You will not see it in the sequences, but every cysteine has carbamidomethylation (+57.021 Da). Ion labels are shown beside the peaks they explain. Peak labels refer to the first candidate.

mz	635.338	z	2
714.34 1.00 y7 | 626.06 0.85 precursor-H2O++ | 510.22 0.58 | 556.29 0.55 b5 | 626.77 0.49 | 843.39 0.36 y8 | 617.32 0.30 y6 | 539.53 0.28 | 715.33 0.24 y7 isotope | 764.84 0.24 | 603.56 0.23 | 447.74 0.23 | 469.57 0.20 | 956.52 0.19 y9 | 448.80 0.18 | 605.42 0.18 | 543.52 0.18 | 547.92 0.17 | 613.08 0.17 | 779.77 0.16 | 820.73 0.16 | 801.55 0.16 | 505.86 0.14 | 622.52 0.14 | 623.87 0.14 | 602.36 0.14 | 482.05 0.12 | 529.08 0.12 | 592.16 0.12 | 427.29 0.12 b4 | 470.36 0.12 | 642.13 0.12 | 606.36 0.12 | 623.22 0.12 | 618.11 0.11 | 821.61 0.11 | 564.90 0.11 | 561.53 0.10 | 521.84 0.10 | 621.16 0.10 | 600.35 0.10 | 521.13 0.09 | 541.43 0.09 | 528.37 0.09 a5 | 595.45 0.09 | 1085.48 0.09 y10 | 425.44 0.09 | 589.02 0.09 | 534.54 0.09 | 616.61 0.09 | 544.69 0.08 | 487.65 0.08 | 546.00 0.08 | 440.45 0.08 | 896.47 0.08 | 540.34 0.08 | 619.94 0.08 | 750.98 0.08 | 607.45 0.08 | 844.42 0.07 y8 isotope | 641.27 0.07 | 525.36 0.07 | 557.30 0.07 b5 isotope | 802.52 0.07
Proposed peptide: ALELEPNDGAIK
ID confidence: 0.90
PTMs: none | Monoisotopic mass: 1268.6612 Da | Matched intensity: 35% | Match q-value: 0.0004 | Species: Ceratopteris richardii | Measured neutral mass: 1268.661 Da

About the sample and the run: Taxonomy: Ceratopteris richardii. Sample details: run type: fraction series; material: frond extract; extract: native extract, size exclusion chromatography. The protease here was trypsin. Mass spectrometer used: Orbitrap Fusion. Fragment m/z values are accurate only to about 0.5.